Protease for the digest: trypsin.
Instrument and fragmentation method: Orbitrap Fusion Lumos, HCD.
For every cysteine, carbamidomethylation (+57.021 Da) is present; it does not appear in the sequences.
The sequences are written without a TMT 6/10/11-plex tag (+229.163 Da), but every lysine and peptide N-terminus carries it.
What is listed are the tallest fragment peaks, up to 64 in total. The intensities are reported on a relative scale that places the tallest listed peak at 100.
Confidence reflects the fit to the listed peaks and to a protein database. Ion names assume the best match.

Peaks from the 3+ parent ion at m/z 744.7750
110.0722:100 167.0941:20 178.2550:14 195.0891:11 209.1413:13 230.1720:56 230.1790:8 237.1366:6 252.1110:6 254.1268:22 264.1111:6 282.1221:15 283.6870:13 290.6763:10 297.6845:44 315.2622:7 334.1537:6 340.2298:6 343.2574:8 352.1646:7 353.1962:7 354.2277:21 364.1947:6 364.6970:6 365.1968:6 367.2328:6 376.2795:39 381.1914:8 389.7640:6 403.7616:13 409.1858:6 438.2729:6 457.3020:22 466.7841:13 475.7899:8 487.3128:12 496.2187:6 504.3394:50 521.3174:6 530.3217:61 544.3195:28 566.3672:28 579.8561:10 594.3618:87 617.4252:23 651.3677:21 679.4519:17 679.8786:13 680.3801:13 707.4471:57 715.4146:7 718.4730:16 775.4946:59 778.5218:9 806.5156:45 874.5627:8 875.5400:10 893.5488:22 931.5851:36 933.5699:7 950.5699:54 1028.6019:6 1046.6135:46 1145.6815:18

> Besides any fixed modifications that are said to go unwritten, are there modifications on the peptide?
No, none to report.

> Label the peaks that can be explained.
376.2795 [y1] | 504.3394 [y2] | 617.4252 [y3] | 718.4730 [y4] | 775.4946 [y5] | 874.5627 [y6] | 931.5851 [y7] | 1046.6135 [y8] | 1145.6815 [y9] | 343.2574 [b1] | 457.3020 [b3] | 594.3618 [b4] | 297.6845 [b4²⁺] | 707.4471 [b5] | 354.2277 [b5²⁺] | 806.5156 [b6] | 403.7616 [b6²⁺] | 893.5488 [b7] | 950.5699 [b8] | 475.7899 [b8²⁺] | 544.3195 [b9²⁺] | 651.3677 [b11²⁺] | 679.8786 [b12²⁺] | 487.3128 [y2-NH3] | 1028.6019 [y8-H2O] | 875.5400 [b7-H2O] | 438.2729 [b7-H2O²⁺] | 466.7841 [b8-H2O²⁺] | 315.2622 [a1] | 566.3672 [a4] | 679.4519 [a5] | 778.5218 [a6] | 167.0941 [internal-GH-CO] | 195.0891 [internal-GH] | 209.1413 [internal-HV-CO] | 237.1366 [internal-HV] | 252.1110 [internal-GGH] | 264.1111 [internal-SGH-H2O] | 282.1221 [internal-SGH] | 352.1646 [internal-HVD] | 365.1968 [internal-GGHL] | 381.1914 [internal-VSGH] | 409.1858 [internal-GHVD] | 110.0722 [immonium H] | 230.1720 [intact tag] | 680.3801 [b12²⁺ isotope]

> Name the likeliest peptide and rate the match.
LGGHLVSGHVDGVGTIQK
Chance of being right: 99%

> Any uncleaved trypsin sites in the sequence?
Zero missed sites.

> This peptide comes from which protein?
Riboflavin synthase (Dhaf_2809, B8FXB4), residues 93 to 110.

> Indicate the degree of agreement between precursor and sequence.
Theoretical m/z = 744.7670, thus error = +10.7 ppm.